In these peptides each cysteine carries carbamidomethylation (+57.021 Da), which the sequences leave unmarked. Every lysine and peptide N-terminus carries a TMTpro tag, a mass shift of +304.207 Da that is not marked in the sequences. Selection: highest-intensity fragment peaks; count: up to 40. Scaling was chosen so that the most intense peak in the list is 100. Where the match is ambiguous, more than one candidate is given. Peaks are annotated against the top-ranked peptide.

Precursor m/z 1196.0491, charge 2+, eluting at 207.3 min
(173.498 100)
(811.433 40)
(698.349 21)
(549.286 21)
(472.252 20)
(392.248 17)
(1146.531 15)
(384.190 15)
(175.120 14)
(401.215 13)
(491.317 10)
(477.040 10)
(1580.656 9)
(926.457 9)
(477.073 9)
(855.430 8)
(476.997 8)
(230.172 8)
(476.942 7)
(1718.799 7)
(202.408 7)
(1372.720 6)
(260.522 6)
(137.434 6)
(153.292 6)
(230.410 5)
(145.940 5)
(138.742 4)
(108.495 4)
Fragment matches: 175.120: y1 | 401.215: y3 | 472.252: y4 | 698.349: y6 | 811.433: y7 | 926.457: y8 | 549.286: b2 | 1146.531: b7 | 384.190: y3-NH3
Proposed sequence: EDGTFYEFGDDIPEAPER, fairly high, 90%
Calculated monoisotopic mass: 2390.0875 Da
Backbone bonds with an ion: 8 of 17
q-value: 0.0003
Neutral mass: 2390.084 Da
Order taken from the database: E1-D2, G3-E7, F8-D10, P13-E14, P16-E17

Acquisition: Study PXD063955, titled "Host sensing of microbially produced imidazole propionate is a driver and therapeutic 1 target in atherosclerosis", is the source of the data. Taxonomy: Mus musculus. Proteolysis was carried out with trypsin. Fragmentation by HCD; spectra measured on Orbitrap Fusion.